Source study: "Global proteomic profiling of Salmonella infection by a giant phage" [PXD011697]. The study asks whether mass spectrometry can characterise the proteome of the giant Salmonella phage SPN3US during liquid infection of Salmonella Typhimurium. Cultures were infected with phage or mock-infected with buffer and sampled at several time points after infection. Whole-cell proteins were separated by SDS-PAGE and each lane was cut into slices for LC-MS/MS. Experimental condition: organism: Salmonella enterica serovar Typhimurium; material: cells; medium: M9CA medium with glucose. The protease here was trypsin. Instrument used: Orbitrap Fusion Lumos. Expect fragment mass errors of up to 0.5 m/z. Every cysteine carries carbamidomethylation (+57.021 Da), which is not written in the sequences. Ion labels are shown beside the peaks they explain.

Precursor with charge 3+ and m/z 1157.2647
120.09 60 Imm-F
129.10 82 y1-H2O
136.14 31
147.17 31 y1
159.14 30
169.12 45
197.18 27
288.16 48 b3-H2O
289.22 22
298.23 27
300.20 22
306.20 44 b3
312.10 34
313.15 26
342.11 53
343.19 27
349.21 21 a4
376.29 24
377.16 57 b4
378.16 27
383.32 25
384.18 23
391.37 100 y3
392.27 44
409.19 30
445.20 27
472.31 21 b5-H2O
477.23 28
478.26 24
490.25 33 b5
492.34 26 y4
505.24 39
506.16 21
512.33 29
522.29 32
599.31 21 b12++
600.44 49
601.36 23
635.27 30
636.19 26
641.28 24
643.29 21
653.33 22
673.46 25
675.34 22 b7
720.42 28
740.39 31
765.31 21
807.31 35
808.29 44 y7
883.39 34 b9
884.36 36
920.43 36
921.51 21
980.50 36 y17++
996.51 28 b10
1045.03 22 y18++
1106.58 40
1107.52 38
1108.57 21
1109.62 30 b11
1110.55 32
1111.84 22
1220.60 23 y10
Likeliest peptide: ASFALQGAHLLSWKPVGEEEVLWLSNN[+0.9840]TPFK (prob. 30%) or ASFALQGAHLLSWKPVGEEEVLWLSN[+0.9840]NTPFK (prob. 15%)
Too few site-determining ions to place the modification firmly.
Neutral mass: 3468.772 Da